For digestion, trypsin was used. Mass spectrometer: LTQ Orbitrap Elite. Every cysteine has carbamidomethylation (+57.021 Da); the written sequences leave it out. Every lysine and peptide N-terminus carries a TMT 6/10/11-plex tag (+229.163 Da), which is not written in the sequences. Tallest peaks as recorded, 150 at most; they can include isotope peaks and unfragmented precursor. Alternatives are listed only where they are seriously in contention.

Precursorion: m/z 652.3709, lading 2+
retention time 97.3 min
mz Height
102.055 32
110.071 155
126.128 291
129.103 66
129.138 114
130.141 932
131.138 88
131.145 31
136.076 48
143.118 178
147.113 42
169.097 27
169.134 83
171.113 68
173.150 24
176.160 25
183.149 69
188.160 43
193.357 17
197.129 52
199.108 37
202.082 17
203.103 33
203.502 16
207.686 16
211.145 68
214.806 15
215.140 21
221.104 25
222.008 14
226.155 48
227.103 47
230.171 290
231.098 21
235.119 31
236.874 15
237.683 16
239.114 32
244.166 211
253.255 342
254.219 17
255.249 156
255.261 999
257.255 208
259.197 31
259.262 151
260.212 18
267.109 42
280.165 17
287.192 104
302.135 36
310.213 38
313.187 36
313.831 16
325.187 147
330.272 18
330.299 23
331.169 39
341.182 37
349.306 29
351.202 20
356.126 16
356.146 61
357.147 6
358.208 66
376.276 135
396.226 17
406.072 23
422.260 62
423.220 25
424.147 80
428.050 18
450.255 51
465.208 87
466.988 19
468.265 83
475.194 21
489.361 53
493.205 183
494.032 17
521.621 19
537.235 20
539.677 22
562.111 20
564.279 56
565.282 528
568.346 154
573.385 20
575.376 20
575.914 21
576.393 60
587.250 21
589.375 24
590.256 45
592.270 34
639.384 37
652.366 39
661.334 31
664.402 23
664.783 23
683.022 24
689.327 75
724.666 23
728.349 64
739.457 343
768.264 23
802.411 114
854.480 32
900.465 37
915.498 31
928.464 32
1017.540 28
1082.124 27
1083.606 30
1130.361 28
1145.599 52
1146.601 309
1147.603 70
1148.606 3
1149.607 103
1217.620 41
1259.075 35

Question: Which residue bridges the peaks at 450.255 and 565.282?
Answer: gap=115.027; residue=asparagine (N) with deamidation; residue mass=115.027

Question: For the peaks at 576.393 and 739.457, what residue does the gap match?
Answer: Measured gap 163.064 versus residue mass 163.063: a match to tyrosine (Y).

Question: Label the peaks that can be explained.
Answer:
tag reporter 130.141
b3 565.282
y4 739.457
tag reporter 126.128
cleaved tag 230.171
y1 376.276
tag reporter 129.138
b1 287.192
tag reporter 131.138
b4 728.349
a2 422.260
y3 576.393
y2 489.361
b2 450.255
immonium Y 136.076
prec++ 652.366
a6 900.465
y5 854.480
b6 928.464
a1 259.197
tag reporter 131.145
y6 1017.540

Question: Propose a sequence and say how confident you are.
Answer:
1) GYN(+0.98)YSLK, probable, 95%

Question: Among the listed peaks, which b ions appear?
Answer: b1, b2, b3, b4 and b6.

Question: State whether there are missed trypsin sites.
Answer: The peptide contains none.

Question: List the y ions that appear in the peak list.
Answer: y1, y2, y3, y4, y5 and y6.